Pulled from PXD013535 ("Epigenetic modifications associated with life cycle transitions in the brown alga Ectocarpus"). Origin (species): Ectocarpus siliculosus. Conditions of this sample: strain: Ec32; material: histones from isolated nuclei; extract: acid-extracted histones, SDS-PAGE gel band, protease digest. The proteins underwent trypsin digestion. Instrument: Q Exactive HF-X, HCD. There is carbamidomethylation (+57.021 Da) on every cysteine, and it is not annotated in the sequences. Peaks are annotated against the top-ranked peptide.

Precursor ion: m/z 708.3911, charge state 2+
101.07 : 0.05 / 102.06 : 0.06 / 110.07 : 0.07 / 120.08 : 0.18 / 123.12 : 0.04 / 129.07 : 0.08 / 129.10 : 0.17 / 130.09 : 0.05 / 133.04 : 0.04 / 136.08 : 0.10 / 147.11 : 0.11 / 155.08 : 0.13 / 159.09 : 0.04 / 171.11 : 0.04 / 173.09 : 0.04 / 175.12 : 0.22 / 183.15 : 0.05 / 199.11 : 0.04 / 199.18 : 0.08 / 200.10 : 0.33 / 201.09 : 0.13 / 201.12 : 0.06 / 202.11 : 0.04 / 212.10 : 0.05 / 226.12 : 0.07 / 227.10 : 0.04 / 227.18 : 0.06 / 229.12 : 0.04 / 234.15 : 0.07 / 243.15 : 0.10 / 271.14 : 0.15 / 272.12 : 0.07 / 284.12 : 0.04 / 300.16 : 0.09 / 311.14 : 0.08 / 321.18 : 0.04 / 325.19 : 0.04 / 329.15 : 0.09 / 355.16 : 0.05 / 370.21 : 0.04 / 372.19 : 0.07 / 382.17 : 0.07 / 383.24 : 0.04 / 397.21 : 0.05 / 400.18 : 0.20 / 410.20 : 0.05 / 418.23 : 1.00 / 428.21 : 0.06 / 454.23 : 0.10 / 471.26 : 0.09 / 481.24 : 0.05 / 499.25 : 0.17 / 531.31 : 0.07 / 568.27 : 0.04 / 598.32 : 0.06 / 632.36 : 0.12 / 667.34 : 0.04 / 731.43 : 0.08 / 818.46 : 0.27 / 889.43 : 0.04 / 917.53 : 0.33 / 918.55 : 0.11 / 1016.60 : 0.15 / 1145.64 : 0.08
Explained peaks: 147.11 -> y1 +K; 234.15 -> y2 +S; 321.18 -> y3 +S; 418.23 -> y4 +P; 531.31 -> y5 +I; 632.36 -> y6 +T; 731.43 -> y7 +V; 818.46 -> y8 +S; 917.53 -> y9 +V; 1016.60 -> y10 +V; 1145.64 -> y11 +E; 129.07 -> b2 +AG; 200.10 -> b3 +A; 271.14 -> b4 +A; 499.25 -> b6 +EV; 598.32 -> b7 +V; 129.10 -> y1-H2O; 130.09 -> y1-NH3; 382.17 -> b5-H2O; 481.24 -> b6-H2O; 667.34 -> b8-H2O; 101.07 -> a2; 243.15 -> a4; 471.26 -> a6; 173.09 -> int(AE-CO); 201.09 -> int(AE); 201.12 -> int(VT); 229.12 -> int(EV); 272.12 -> int(AAE); 300.16 -> int(AEV); 329.15 -> int(GAAE); 102.06 -> imm. E
Best match: AGAAEVVSVTIPSSK [99%]
Modified residues: none
Formula: C61H106N16O22
Share of listed intensity explained: 65%
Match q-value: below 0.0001
Protein: Peptide-methionine (S)-S-oxide reductase (Esi_0004_0262, D8LMK2)
Stretches of unproven order: A1-G2